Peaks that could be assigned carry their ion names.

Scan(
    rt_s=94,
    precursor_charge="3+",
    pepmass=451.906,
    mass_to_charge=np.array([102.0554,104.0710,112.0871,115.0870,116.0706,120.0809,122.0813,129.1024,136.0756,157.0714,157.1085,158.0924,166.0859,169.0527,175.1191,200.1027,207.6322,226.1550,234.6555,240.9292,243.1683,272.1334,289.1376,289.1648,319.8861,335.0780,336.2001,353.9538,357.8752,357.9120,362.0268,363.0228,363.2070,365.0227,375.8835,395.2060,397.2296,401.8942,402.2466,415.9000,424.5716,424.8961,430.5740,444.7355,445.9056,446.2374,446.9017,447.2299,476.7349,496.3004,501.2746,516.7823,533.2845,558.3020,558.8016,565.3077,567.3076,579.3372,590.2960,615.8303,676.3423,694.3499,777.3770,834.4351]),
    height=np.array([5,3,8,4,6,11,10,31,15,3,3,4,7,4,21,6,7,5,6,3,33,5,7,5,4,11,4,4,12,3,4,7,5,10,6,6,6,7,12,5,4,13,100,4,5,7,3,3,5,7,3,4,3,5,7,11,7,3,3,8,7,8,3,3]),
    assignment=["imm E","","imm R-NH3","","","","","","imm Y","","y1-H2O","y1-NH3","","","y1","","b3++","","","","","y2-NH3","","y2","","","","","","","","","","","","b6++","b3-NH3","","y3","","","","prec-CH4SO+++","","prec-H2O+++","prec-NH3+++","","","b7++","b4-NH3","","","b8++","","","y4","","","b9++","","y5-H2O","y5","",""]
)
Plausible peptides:
#1 RTRVM(ox)EYINR [99%]
PTMs: oxidation on M5; Elemental formula: C56H96N20O17S; Share of listed intensity explained: 47%; Bonds covered: 6 of 9; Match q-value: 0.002; From protein: Clathrin heavy chain 1 (CLTC, Q00610); Location: 1037-1046; Taxon: Homo sapiens

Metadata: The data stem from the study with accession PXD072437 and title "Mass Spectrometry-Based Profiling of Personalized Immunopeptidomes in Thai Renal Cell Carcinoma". Origin (species): Homo sapiens. The sample: material: kidney tumour tissue; clinical group: renal cell carcinoma; extract: HLA class I immunopeptides (W6/32 immunoprecipitation); fraction: 1. Prep note: protease digestion skipped. Which instrument? Q Exactive HF.